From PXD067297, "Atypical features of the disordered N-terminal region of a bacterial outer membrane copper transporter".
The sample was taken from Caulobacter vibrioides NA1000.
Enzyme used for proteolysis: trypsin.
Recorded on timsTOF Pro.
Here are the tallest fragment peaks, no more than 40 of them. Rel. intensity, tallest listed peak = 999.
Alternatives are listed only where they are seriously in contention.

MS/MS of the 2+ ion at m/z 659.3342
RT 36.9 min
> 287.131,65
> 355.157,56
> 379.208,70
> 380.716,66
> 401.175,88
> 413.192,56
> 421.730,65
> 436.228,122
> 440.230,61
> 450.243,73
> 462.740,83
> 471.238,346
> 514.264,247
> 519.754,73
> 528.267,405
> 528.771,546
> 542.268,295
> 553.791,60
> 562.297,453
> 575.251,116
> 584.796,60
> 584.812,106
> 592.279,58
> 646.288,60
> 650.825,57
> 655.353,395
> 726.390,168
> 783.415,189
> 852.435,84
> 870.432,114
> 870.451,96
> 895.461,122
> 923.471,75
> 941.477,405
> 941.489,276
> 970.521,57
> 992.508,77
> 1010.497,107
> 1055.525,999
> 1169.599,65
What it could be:
#1 YGLHAIAGSANIM: 99%
Bond coverage: 9 of 12; Precursor neutral mass: 1316.654 Da; Stretches of unproven order: Y1-H4
Annotated peaks: 592.28 = y6, 471.24 = b4, 542.27 = b5, 655.35 = b6, 726.39 = b7, 783.42 = b8, 870.45 = b9, 941.49 = b10, 1055.53 = b11, 528.27 = b11++, 584.81 = b12++, 575.25 = y6-NH3, 646.29 = y7-NH3, 852.44 = b9-H2O, 923.47 = b10-H2O, 519.75 = b11-NH3++, 650.83 = prec-NH3++, 379.21 = int(GLHA)